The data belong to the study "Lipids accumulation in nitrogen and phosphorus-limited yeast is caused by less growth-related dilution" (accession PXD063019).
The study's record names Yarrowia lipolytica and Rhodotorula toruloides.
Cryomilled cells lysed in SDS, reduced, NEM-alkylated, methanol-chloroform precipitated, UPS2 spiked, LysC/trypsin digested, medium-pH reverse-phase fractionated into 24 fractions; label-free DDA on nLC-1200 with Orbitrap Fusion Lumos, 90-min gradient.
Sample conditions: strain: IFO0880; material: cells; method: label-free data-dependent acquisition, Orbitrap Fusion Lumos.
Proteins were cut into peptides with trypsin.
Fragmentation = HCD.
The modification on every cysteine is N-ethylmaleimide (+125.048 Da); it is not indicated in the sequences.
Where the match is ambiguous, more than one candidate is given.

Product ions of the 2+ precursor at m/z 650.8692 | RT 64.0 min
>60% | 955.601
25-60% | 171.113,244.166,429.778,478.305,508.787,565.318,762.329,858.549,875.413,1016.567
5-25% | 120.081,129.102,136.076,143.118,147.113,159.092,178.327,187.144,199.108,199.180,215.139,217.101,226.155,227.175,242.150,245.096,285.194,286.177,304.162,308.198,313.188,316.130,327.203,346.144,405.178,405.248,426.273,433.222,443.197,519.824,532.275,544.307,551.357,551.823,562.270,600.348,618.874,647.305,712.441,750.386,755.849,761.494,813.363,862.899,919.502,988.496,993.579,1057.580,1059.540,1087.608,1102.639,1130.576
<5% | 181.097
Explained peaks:
ion	m/z
y_1 +K	147.113
y_2 +P	244.166
y_5 +PPL	551.357
y_7 +PL	761.494
y_8 +P	858.549
y_8++	429.778
y_9 +P	955.601
y_9++	478.305
y_10 +M[Oxidation]	1102.639
y_10++	551.823
y_11++ +P	600.348
b_2 +TP	199.108
b_3 +M[Oxidation]	346.144
b_4 +P	443.197
b_7 +PPL	750.386
b_10 +PPL	1057.580
y_1-H2O	129.102
y_2-H2O	226.155
y_10-CH4SO++	519.824
b_2-H2O	181.097
b_10-CH4SO	993.579
a_2	171.113
prec-CH4SO++	618.874
PM[Oxidation]-CO internal	217.101
PM[Oxidation] internal	245.096
PPL internal	308.198
PPPL internal	405.248
Putative peptide: TPM[Oxidation]PPPLPPLPK (99%)
Mods: oxidation on M3; Formula: C62H101N13O15S; Mass error: -1.7 ppm; Bond coverage: 8 of 11; Measured neutral mass: 1299.724 Da; Order not shown by the fragments: P6-L7, P8-L10
Apparently also in the isolation window: VAAALIDDLDER/2 at m/z 650.84, with b_3 242.150, y_2 304.162, b_4 313.188, b_5 426.273, y_4 532.275, y_5 647.305, y_6 762.329, y_7 875.413, y_8 988.496, y_9 1059.540, y_10 1130.576